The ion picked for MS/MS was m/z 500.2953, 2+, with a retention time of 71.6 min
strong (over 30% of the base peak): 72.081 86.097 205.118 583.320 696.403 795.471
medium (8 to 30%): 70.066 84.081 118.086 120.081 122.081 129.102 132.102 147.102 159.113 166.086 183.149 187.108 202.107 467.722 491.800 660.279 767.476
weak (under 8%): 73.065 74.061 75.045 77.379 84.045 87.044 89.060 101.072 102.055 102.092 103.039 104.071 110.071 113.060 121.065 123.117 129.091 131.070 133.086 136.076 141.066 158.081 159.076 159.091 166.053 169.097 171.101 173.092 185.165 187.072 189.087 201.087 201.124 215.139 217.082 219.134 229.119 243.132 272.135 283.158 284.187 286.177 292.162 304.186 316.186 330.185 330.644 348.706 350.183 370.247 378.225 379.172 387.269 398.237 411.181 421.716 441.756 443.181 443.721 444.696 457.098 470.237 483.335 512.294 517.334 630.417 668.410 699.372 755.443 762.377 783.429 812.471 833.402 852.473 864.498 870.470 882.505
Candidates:
#1 RDPTLLVSV (99%)
Modifications: none | Formula: C44H78N12O14 | Intensity explained: 58% | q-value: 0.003 | From protein: Exocyst complex component 3 (EXOC3, O60645) | Location: 204-212 | Protein's organism: Homo sapiens | Measured neutral mass: 998.576 Da | Order not shown by the fragments: R1-D2, P3-T4
Labelled peaks:
- 70.066: immonium P
- 72.081: immonium V
- 74.061: immonium T
- 86.097: immonium L/I
- 118.086: y1
- 187.108: y2-18
- 205.118: y2
- 215.139: internal TL
- 272.135: b2
- 283.158: b5-18^2+
- 286.177: y3-18
- 292.162: b5^2+
- 304.186: y3
- 348.706: b6^2+
- 398.237: b7^2+
- 441.756: b8^2+
- 470.237: b4
- 583.320: b5
- 668.410: a6
- 696.403: b6
- 767.476: a7
- 795.471: b7
- 864.498: b8-18
- 882.505: b8

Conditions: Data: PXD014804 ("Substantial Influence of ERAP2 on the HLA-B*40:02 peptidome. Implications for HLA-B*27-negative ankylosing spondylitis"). Organism(s): Homo sapiens. Experimental condition: strain: HMy2.C1R transfected with HLA-B*40:02; material: B lymphoblastoid cells; extract: HLA class I-bound peptides (W6/32 immunoaffinity, acid elution). No protease was used to prepare these peptides. The instrument in this experiment was Q Exactive; ions were fragmented by HCD.